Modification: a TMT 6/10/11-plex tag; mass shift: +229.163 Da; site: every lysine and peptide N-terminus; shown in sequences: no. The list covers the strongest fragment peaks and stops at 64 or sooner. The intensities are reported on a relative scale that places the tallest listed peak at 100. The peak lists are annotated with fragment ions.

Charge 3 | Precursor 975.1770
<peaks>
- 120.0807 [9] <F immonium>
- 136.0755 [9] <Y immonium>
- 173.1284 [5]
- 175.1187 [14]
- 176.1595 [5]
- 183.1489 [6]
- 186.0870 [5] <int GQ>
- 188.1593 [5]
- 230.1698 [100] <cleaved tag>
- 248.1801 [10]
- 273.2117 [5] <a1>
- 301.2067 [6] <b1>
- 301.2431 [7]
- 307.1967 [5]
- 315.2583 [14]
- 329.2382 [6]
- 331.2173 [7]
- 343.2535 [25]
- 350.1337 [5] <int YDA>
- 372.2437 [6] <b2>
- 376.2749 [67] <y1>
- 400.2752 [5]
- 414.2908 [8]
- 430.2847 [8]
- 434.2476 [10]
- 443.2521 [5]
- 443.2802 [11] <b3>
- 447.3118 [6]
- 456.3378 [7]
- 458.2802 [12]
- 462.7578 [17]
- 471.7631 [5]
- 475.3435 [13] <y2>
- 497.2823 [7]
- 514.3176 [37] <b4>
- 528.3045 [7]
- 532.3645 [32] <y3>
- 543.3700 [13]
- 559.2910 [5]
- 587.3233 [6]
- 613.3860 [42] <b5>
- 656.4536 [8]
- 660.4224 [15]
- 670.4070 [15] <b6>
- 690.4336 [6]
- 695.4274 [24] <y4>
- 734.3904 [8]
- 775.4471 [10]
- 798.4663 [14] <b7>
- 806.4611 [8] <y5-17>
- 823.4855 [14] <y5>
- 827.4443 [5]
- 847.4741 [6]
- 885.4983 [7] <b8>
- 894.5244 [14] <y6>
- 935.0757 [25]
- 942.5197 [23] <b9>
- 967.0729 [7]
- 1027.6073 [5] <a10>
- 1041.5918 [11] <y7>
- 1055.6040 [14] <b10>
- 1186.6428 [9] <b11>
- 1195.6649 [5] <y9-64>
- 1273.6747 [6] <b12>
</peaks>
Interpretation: AAAAVGQSGLMSLYDAM[Oxidation]FAQYGVK
Confidence: 98%
Mods: oxidation on M17
Molecular formula: C125[13C]8H209N29[15N]2O38S2
Monoisotopic mass: 2922.5025 Da
Precursor mass error: +2.3 ppm
Bonds covered: 19 of 23
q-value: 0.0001
Protein's organism: Drosophila melanogaster
Order not fixed by the main ion series: L13-M17

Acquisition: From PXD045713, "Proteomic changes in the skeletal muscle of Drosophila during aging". The sample originates from Drosophila melanogaster. Sample details: run type: fraction series; strain: w1118; material: thorax (skeletal muscle), male; mixed conditions: age 1 week and 8 weeks; fraction: 6. Enzyme used for proteolysis: trypsin. Acquisition: HCD on Orbitrap Fusion.